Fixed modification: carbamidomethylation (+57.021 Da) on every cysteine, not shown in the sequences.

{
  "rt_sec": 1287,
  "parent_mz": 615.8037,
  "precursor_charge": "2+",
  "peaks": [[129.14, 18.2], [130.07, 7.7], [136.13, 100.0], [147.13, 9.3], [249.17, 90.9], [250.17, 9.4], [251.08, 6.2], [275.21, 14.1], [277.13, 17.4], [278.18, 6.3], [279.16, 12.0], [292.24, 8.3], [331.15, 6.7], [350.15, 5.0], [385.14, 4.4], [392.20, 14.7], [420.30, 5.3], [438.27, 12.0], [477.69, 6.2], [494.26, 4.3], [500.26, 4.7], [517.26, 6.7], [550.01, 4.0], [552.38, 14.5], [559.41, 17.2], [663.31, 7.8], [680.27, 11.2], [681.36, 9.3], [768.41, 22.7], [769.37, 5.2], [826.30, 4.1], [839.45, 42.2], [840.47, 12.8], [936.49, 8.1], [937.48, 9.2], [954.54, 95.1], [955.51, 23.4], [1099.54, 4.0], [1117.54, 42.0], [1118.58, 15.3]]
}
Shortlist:
1) IYDASENYKK (confidence 99%)
PTMs: none | Elemental formula: C55H83N13O19 | Theoretical neutral mass: 1229.5928 Da | Cleavages seen: 9 of 9 | Source protein: Aconitate hydratase A (acnA, A0QX20) | Protein positions: 796-805 | Residues whose order the peaks leave open: none
Fragment assignments: y1-H2O+ = 129.14, immonium Y = 136.13, y1+ = 147.13, a2+ = 249.17, y2+ = 275.21, b2+ = 277.13, b3+ = 392.20, y3+ = 438.27, y8++ = 477.69, y4+ = 552.38, y9++ = 559.41, y5-H2O+ = 663.31, y5+ = 681.36, y6+ = 768.41, y6+ isotope = 769.37, y7+ = 839.45, y7+ isotope = 840.47, y8-H2O+ = 936.49, y8-NH3+ = 937.48, y8+ = 954.54, y8+ isotope = 955.51, y9-H2O+ = 1099.54, y9+ = 1117.54, y9+ isotope = 1118.58

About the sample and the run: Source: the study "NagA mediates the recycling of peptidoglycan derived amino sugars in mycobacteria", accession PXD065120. Taxon: Mycolicibacterium smegmatis. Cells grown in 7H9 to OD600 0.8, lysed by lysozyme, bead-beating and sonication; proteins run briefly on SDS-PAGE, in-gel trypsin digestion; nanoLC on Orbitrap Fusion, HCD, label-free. Sample conditions: material: whole cells; medium: Middlebrook 7H9; time: mid-exponential phase (OD600 0.8); genotype: nagA deletion mutant. Proteins were cut into peptides with trypsin. Measured on Orbitrap Fusion. MS2 resolution: low (0.5 m/z tolerance).